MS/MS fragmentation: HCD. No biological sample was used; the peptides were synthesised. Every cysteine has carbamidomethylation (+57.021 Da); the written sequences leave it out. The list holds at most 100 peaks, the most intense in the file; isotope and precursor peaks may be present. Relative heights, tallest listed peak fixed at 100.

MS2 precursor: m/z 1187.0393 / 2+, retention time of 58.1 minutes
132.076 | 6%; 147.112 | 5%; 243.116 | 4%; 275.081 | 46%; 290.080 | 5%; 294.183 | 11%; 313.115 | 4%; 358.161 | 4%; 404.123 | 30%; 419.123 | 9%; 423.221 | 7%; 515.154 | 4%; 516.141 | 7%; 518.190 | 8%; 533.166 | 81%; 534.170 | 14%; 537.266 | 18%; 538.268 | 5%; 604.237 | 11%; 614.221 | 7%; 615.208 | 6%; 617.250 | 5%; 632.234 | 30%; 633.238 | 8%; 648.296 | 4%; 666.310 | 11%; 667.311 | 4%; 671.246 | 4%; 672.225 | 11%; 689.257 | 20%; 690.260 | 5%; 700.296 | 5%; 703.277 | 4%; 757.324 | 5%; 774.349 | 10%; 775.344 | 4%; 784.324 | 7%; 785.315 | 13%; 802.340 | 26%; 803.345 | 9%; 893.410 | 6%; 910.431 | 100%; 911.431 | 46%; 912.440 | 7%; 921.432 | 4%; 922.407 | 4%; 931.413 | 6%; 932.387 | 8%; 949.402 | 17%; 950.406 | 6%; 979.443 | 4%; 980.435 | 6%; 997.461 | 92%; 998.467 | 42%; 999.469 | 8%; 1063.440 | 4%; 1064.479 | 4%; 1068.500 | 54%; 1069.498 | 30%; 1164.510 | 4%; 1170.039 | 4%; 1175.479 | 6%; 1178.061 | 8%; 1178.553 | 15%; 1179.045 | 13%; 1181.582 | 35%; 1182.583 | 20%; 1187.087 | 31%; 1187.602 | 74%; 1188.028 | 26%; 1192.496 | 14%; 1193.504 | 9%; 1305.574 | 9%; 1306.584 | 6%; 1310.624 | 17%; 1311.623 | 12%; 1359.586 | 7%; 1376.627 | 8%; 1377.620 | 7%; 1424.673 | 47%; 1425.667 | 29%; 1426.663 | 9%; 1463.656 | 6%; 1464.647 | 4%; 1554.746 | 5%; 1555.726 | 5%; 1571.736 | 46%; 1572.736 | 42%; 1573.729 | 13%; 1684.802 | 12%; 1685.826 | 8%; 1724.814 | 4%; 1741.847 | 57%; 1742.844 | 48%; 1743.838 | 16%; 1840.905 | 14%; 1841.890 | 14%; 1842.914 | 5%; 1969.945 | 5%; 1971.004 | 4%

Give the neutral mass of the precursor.
2372.064 Da, the result of (m/z minus 1.00728) times 2.

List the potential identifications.
NCEEVGLFNELASPFENEFK
Match probability: 99%
Alternatives: -

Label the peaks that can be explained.
910.431 -> y7, 997.461 -> y8, 533.166 -> b4, 1741.847 -> y15, 1068.500 -> y9, 1742.844 -> y15 M+1, 1424.673 -> y12, 275.081 -> b2, 911.431 -> y7 M+1, 1571.736 -> y13, 998.467 -> y8 M+1, 1572.736 -> y13 M+1, 1181.582 -> y10, 404.123 -> b3, 1069.498 -> y9 M+1, 632.234 -> b5, 1425.667 -> y12 M+1, 802.340 -> b7, 1182.583 -> y10 M+1, 689.257 -> b6, 537.266 -> y4, 1310.624 -> y11, 949.402 -> b8, 1743.838 -> y15 M+2, 1840.905 -> y16, 534.170 -> b4 M+1, 1192.496 -> b10, 1573.729 -> y13 M+2, 785.315 -> b7-17, 1311.623 -> y11 M+1, 1684.802 -> y14, 294.183 -> y2, 604.237 -> a5, 666.310 -> y5, 672.225 -> b6-17, 774.349 -> a7, 1193.504 -> b10 M+1, 419.123 -> internal CEE, 1426.663 -> y12 M+2, 803.345 -> b7 M+1, 1305.574 -> b11, 633.238 -> b5 M+1, 999.469 -> y8 M+2, 518.190 -> internal CEEV, 932.387 -> b8-17, 1376.627 -> b12, 516.141 -> b4-17, 1377.620 -> b12 M+1, 614.221 -> b5-18, 912.440 -> y7 M+2, 784.324 -> b7-18, 423.221 -> y3, 1359.586 -> b12-17, 980.435 -> y8-17, 615.208 -> b5-17, 1463.656 -> b13, 1175.479 -> b10-17, 893.410 -> y7-17, 1306.584 -> b11 M+1, 950.406 -> b8 M+1, 290.080 -> internal CE, 1969.945 -> y17, 690.260 -> b6 M+1, 538.268 -> y4 M+1, 147.112 -> y1, 1724.814 -> y15-17, 515.154 -> b4-18, 1063.440 -> b9, 671.246 -> b6-18, 979.443 -> y8-18, 358.161 -> internal EEV, 648.296 -> y5-18, 667.311 -> y5 M+1